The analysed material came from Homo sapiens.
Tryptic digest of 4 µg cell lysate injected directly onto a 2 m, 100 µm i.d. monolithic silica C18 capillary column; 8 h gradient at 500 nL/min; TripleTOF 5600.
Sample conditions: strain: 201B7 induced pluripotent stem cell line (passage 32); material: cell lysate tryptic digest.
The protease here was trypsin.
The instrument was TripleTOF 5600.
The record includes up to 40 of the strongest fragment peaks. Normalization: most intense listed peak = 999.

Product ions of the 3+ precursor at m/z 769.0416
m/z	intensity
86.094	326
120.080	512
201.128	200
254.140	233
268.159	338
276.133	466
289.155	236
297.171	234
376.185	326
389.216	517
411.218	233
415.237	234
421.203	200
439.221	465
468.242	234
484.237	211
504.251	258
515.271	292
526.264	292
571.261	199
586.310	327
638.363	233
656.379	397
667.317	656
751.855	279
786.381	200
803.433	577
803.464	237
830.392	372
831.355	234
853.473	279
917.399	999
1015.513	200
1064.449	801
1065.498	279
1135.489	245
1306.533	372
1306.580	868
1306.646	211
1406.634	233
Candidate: QFLPVAFPVGNAFSYYQSNR [good, 90%]
Modified residues: none; Chemical formula: C109H153N27O29; Theoretical neutral mass: 2304.1328 Da; Matched intensity: 49%; Protein's organism: Homo sapiens; Observed mass: 2304.103 Da
Fragment matches: 86.094 = imm. L/I; 120.080 = imm. F; 276.133 = b2; 389.216 = b3; 415.237 = internal PVAF; 504.251 = y4; 638.363 = b6-H2O; 656.379 = b6; 667.317 = y5; 751.855 = y13 2+; 803.433 = b7; 830.392 = y6; 917.399 = y7; 1015.513 = y18 2+; 1306.580 = y11